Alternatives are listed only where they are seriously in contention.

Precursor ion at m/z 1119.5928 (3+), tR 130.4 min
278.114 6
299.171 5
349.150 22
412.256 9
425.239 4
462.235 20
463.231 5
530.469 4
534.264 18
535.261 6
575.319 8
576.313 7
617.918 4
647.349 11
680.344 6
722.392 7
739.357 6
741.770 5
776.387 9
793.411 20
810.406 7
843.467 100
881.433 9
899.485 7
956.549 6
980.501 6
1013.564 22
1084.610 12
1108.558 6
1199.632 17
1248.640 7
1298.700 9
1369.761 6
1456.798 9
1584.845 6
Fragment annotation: y_5 (534.264), y_6 (647.349), y_8 (843.467), y_9 (956.549), y_10 (1013.564), y_11 (1084.610), y_12 (1199.632), y_13 (1298.700), y_14 (1369.761), y_15 (1456.798), y_16 (1584.845), b_2 (278.114), b_3 (349.150), b_4 (462.235), b_5 (575.319), b_6 (722.392), b_7 (793.411), b_7-NH3 (776.387), internal NAI (299.171), internal NAII (412.256), internal PIDV (425.239)
Matches:
1. YNAIIFAPIDVDAGAAAVQSAVDAGIPVIGSNTR (0.99)
Mods: none
Mass error: +4.6 ppm
Intensity explained: 80%
Bonds covered: 17 of 33
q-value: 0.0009
Precursor neutral mass: 3355.757 Da

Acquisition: Enzyme: trypsin. Recorded with HCD fragmentation (instrument: Orbitrap Exploris 480).